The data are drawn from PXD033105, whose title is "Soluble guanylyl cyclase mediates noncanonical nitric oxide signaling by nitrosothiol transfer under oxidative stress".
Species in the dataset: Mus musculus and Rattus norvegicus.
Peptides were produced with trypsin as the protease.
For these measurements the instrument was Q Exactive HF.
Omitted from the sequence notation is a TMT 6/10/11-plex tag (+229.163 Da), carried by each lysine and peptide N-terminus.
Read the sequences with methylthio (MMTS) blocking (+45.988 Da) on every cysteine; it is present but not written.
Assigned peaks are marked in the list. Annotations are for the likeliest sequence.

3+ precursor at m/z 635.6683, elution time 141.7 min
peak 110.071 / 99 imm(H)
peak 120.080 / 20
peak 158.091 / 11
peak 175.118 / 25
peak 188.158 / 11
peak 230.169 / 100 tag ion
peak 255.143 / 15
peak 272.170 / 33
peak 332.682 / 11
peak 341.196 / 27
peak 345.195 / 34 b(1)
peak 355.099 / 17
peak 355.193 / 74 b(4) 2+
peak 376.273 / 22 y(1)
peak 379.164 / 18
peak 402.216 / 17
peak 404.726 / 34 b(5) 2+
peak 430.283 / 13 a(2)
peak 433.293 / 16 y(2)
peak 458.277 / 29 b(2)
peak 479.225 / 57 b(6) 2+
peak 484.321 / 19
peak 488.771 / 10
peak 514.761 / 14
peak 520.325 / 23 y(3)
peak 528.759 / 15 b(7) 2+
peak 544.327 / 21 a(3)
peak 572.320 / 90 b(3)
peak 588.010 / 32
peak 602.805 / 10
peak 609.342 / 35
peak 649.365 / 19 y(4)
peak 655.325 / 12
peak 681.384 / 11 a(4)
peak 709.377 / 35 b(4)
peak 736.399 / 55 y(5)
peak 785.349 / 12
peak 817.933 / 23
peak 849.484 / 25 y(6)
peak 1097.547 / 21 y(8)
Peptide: DLNHVCVISESGK (prob. 0.99)
Modified residues: only the fixed ones
Molecular formula: C75[13C]8H139N19[15N]2O25S2
Calculated mass: 1903.9901 Da
Precursor error: -3.7 ppm
Explained intensity: 68%
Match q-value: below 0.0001
Residues the ladder does not order: none